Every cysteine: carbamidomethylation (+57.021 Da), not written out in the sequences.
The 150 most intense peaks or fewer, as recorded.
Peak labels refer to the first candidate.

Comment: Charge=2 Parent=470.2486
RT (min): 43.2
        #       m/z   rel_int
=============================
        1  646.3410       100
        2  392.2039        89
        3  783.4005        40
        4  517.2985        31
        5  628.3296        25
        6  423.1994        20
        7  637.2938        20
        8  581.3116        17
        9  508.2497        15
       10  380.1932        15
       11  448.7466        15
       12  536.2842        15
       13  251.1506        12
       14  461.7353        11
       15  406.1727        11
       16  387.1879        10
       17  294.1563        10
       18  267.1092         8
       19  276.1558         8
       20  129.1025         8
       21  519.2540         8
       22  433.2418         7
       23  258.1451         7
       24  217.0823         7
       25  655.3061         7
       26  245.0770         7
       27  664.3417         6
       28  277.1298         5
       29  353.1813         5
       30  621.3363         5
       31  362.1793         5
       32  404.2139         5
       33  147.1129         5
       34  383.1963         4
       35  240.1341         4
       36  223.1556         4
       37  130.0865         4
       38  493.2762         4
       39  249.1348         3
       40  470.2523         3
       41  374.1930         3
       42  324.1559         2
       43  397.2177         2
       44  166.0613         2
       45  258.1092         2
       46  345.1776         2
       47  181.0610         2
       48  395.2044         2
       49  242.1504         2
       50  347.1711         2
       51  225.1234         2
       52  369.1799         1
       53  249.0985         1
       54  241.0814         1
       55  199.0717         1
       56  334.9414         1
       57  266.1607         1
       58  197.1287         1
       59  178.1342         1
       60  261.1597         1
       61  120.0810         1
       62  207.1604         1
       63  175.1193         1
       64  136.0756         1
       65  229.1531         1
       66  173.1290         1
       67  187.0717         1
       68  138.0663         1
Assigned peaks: a1 = 129.1025; y1-17 = 130.0865; y1 = 147.1129; internal-LQ = 242.1504; internal-HE-18 = 249.0985; internal-QE = 258.1092; y2-18 = 258.1451; a2 = 266.1607; internal-HE = 267.1092; y2 = 276.1558; b2 = 294.1563; internal-HEL = 380.1932; y6-18^2 = 383.1963; y3-17 = 387.1879; y6^2 = 392.2039; a3 = 395.2044; y3 = 404.2139; b3 = 423.1994; precursor-17^2 = 461.7353; precursor^2 = 470.2523; internal-HELQ = 508.2497; y4 = 517.2985; b4 = 536.2842; y5-18 = 628.3296; y5 = 646.3410; b5 = 664.3417; y6 = 783.4005
Proposed sequence: [+43.0058]-LHELQEK
ID confidence: 0.90
Next best: none in contention
Modifications: carbamylation on the N-terminus | Mass error: +0.5 ppm | Backbone bonds with an ion: 6 of 6

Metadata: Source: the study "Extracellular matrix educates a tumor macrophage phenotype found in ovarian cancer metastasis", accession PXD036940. The sample was taken from Homo sapiens. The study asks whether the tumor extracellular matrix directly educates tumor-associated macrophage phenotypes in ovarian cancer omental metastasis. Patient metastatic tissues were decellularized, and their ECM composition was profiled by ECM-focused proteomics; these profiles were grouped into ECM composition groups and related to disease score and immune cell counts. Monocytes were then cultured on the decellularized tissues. Recorded for this sample: clinical group: ovarian cancer metastasis; extract: ECM enrichment, urea solubilization, trypsin digest. The digest was prepared with trypsin. The peptides were measured on Q Exactive.